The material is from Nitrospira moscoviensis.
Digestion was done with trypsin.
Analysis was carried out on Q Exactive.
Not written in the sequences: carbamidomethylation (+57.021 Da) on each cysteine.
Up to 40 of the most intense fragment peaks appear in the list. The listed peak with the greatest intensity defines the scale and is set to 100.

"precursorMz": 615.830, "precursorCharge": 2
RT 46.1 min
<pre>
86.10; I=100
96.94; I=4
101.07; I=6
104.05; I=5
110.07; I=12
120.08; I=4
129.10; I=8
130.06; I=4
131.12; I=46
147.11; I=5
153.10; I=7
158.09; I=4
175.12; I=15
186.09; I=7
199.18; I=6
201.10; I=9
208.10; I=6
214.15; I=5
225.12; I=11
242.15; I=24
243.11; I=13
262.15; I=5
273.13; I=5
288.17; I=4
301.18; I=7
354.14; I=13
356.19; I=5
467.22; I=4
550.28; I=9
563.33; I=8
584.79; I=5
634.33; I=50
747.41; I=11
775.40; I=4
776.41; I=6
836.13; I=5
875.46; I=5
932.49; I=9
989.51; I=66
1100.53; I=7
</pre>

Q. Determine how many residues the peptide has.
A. 11 amino acid residues.

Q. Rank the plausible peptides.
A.
- LQGGQLPQFSR 99%

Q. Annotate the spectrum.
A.
| m/z | ion |
|---|---|
| 86.10 | L/I immonium |
| 101.07 | Q immonium |
| 120.08 | F immonium |
| 158.09 | y_1-NH3 |
| 175.12 | y_1 |
| 186.09 | QG internal |
| 214.15 | a_2 |
| 225.12 | b_2-NH3 |
| 242.15 | b_2 |
| 243.11 | QGG internal |
| 262.15 | y_2 |
| 356.19 | b_4 |
| 467.22 | b_5-NH3 |
| 550.28 | y_10-H2O++ |
| 634.33 | y_5 |
| 747.41 | y_6 |
| 875.46 | y_7 |
| 932.49 | y_8 |
| 989.51 | y_9 |
| 1100.53 | y_10-NH3 |

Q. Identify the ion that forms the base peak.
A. m/z 86.10 corresponds to L/I immonium, i.e. the immonium ion of leucine or isoleucine.